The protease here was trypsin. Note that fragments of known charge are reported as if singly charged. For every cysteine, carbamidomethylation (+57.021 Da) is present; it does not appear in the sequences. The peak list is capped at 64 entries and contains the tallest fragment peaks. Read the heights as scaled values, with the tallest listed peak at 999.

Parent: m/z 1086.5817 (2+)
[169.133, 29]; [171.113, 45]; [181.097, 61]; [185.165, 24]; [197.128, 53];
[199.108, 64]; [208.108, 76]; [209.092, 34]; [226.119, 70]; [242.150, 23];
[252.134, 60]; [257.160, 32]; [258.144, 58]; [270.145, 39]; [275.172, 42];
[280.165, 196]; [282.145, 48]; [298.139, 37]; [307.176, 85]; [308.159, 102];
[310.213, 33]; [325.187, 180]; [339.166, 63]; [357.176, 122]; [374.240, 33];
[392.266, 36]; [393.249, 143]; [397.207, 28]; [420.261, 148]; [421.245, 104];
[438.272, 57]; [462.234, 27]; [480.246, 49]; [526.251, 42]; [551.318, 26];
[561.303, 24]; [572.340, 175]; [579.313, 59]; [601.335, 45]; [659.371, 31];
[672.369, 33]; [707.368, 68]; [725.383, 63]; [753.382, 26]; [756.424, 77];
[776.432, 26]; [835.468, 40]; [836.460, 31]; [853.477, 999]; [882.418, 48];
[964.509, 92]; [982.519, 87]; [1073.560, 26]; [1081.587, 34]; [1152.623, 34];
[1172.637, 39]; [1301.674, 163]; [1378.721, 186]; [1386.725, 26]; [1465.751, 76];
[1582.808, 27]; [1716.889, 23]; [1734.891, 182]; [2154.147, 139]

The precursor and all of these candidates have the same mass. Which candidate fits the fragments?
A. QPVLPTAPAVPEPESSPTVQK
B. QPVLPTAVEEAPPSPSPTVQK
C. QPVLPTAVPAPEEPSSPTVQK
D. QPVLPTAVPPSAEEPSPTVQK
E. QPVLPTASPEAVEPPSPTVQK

Option E, QPVLPTASPEAVEPPSPTVQK. Matched b and y fragment ions: 9 for A, 10 for B, 9 for C, 10 for D and 15 for E.

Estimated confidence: confident
Matched peaks: 853.477 -> y8, 1378.721 -> y13, 1734.891 -> y17, 325.187 -> b3, 572.340 -> y5, 1301.674 -> b13-H2O, 420.261 -> b4-H2O, 357.176 -> internal PTAS, 421.245 -> b4-NH3, 308.159 -> b3-NH3, 964.509 -> y9-H2O, 982.519 -> y9, 307.176 -> b3-H2O, 756.424 -> y7, 208.108 -> b2-H2O, 1465.751 -> y14, 226.119 -> b2, 199.108 -> internal PT, 181.097 -> internal PT-H2O, 252.134 -> internal PTA-H2O, 579.313 -> internal PPSPTV, 258.144 -> y2-NH3, 438.272 -> b4, 197.128 -> internal PV, 480.246 -> internal PPSPT, 282.145 -> internal PPS, 171.113 -> internal AV, 526.251 -> internal PEAVE, 275.172 -> y2, 835.468 -> y8-H2O, 1172.637 -> b12-H2O, 270.145 -> internal PTA, 298.139 -> internal PEA, 1081.587 -> y10, 209.092 -> b2-NH3, 1152.623 -> y11, 374.240 -> y3, 310.213 -> internal PVL, 257.160 -> y2-H2O, 659.371 -> y6, 169.133 -> internal PV-CO, 397.207 -> internal PEAV, 1582.808 -> b16-H2O, 776.432 -> b8-H2O, 1073.560 -> b11-H2O, 1716.889 -> y17-H2O